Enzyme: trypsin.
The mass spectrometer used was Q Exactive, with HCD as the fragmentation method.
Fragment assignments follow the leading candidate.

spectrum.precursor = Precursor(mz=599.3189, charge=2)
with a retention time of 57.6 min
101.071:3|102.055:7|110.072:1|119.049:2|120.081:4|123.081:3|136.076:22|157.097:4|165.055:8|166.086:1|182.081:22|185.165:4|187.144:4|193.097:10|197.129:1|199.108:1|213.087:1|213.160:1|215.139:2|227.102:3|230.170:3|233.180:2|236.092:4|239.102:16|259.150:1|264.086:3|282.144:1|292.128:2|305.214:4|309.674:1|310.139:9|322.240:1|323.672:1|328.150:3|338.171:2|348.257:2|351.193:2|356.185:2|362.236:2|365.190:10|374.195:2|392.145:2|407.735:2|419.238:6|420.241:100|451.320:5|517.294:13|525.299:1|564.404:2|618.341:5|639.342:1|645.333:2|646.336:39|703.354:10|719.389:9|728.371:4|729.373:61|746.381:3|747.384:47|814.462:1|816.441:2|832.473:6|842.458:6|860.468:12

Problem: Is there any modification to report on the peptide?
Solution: Modified: yes (a TMTpro tag on the N-terminus).

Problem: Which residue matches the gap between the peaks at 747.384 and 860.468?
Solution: A residue mass of 113.084, that of leucine or isoleucine (L/I), matches the observed gap of 113.084.

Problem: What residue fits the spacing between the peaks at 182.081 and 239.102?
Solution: The peaks are 57.021 apart, matching glycine (G) with residue mass 57.021.

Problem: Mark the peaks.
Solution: y1 +Y at 182.081; y2 +G at 239.102; y3 +V at 338.171; b1 +(tmtpro)-D at 420.241; b2 +P at 517.294; b3 +E at 646.336; b4 +T at 747.384; b5 +L at 860.468; b4-H2O at 729.373; b5-H2O at 842.458; a3 at 618.341; a4 at 719.389; a5 at 832.473; int VG at 157.097; int LV-CO at 185.165; int TL-CO at 187.144; int TL-H2O at 197.129; int PE-CO at 199.108; int LV at 213.160; int TL at 215.139; int PE at 227.102; int PET-H2O at 310.139; int PET at 328.150; immonium E at 102.055; immonium Y at 136.076; whole tag at 305.214

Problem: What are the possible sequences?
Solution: (tmtpro)-DPETLVGY
P(correct): 99%

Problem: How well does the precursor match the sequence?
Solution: Referenced to the computed m/z of 599.3198, the error is -1.4 ppm.

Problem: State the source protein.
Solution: Fatty acid synthase (FASN, P49327), residues 123 to 130.